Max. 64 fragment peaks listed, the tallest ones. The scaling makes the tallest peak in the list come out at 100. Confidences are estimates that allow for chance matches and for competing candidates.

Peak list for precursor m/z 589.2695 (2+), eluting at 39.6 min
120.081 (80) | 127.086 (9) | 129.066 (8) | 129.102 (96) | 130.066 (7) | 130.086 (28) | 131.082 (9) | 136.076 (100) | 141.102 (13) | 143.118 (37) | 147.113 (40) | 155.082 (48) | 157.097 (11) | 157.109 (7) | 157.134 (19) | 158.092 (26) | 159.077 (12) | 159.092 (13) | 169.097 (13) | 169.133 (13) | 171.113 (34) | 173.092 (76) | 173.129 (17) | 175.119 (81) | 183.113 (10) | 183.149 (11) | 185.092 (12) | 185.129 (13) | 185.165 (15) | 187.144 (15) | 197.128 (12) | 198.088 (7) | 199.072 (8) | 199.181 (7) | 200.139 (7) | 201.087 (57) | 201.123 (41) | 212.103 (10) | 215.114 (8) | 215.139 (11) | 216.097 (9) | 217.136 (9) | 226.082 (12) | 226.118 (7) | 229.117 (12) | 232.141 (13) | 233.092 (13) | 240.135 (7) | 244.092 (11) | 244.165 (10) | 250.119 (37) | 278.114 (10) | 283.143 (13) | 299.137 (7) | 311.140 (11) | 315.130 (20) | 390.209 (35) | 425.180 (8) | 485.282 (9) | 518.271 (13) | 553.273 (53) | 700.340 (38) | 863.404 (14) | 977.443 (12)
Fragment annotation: 120.08 -> immonium F; 131.08 -> int GT-CO; 136.08 -> immonium Y; 157.11 -> y1-H2O; 158.09 -> y1-NH3; 159.08 -> int GT; 173.09 -> a2; 175.12 -> y1; 198.09 -> int GTG-H2O; 201.09 -> b2; 215.11 -> y2-NH3; 216.10 -> int GTG; 226.08 -> int EN-H2O; 232.14 -> y2; 244.09 -> int EN; 250.12 -> int NY-CO; 278.11 -> int NY; 283.14 -> int YF-CO; 311.14 -> int YF; 315.13 -> b3; 390.21 -> y4; 425.18 -> int NYF; 553.27 -> y5; 700.34 -> y6; 863.40 -> y7; 977.44 -> y8
What it could be:
#1 AENYFYGTGR - 0.99
Modifications: none
Calculated mass: 1176.5200 Da
Matched intensity: 53%
Bond coverage: 7 of 9
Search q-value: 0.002
Protein match: Small ribosomal subunit protein uS9 (rpsI, A0A5S4EHH1)
Residues: 2-11
Neutral mass: 1176.524 Da
Order not shown by the fragments: A1-E2, G7-T8

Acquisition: Sample conditions: organism: wastewater treatment plant microbial community; extract: total protein, tryptic peptides. Protein cleavage by trypsin. For these measurements the instrument was Q Exactive Plus and fragmentation was done by HCD.